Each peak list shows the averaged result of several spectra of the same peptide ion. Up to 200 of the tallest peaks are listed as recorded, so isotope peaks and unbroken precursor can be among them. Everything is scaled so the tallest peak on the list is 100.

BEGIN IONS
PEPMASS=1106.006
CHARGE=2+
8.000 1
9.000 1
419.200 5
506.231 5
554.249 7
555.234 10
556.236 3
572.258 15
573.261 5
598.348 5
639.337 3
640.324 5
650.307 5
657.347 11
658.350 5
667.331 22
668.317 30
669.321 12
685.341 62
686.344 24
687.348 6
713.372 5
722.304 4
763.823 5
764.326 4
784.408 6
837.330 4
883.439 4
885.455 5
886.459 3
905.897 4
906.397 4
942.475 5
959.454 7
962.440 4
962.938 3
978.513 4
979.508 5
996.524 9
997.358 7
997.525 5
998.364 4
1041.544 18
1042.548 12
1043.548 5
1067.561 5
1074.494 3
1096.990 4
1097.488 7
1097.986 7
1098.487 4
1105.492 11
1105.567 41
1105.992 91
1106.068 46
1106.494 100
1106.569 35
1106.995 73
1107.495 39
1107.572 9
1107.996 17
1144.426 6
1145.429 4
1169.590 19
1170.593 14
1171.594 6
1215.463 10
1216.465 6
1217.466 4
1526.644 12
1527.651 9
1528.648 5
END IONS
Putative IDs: {"ESALGNIPTIAFC[Carbamidomethyl]DTDSPM[Oxidation]R": "confident, 99%"}
Modified residues: carbamidomethylation on C13 and oxidation on M19 | Monoisotopic mass: 2209.9984 Da | Bond coverage: 12 of 19 | Residues the ladder does not order: E1-A3, G5-N6, P8-T9, T15-D16, P18-R20
Peak assignments: 1106.494 (prec^2+i) | 1105.992 (prec^2) | 1106.995 (prec^2+2i) | 685.341 (b7) | 1107.495 (prec^2+3i) | 668.317 (b7-17) | 686.344 (b7+i) | 667.331 (b7-18) | 572.258 (b6) | 1526.644 (y13) | 669.321 (b7-17+i) | 657.347 (a7) | 1215.463 (y10) | 555.234 (b6-17) | 1527.651 (y13+i) | 996.524 (b10) | 554.249 (b6-18) | 997.358 (y8) | 1097.488 (prec-17^2) | 1097.986 (prec-17^2+i) | 1144.426 (y9) | 687.348 (b7+2i) | 1216.465 (y10+i) | 997.525 (b10+i) | 1528.648 (y13+2i) | 506.231 (y4) | 573.261 (b6+i) | 763.823 (y13^2) | 658.350 (a7+i) | 979.508 (b10-18+i) | 1067.561 (b11) | 419.200 (y3) | 883.439 (b9) | 764.326 (y13^2+i) | 1145.429 (y9+i) | 906.397 (y16^2+i) | 998.364 (y8+i) | 1098.487 (prec-17^2+2i) | 837.330 (y7) | 905.897 (y16^2) | 1096.990 (prec-18^2) | 978.513 (b10-18) | 962.440 (y17^2) | 1217.466 (y10+2i) | 722.304 (y6) | 556.236 (b6-17+i) | 962.938 (y17^2+i)

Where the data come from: Sample species: Zea mays. For these spectra the fragmentation method was CID.